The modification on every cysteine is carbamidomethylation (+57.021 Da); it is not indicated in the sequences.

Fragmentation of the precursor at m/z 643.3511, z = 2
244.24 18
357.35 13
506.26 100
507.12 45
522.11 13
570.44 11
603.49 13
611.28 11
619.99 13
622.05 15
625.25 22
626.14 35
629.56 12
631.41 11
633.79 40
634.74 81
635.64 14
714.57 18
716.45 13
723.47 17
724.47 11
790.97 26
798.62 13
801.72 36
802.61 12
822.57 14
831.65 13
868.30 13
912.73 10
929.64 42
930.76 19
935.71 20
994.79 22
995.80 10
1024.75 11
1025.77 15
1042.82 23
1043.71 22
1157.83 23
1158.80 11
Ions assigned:
634.74 precursor-H2O(2+)
929.64 y9
801.72 y8
1042.82 y10 or b10
930.76 y9+i
244.24 b2 or y2
714.57 y7
1025.77 y10-NH3 or b10-NH3
357.35 b3 or y3
522.11 y10(2+)
629.56 b6
802.61 y8+i
1024.75 b10-H2O or y10-H2O
912.73 y9-NH3 or b9-NH3
Peptide call: WGIQSGNSVLPK
Confidence: very strong, 99%
PTMs: none | Calculated mass: 1284.6826 Da | Error: +3.9 ppm | Intensity explained: 37% | Backbone bonds with an ion: 5 of 11 | Measured neutral mass: 1284.688 Da | Order taken from the database: W1-G2, N7-K12

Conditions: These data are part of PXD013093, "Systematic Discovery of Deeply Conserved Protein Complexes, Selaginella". Species sampled: Selaginella moellendorffii. Recorded for this sample: run type: fraction series; material: green tissue; extract: native protein extract, size exclusion chromatography; fraction: SEC fraction 30. Protease for the digest: trypsin. The instrument was Orbitrap Fusion Lumos. Fragment masses are of low resolution, good to about 0.5 m/z.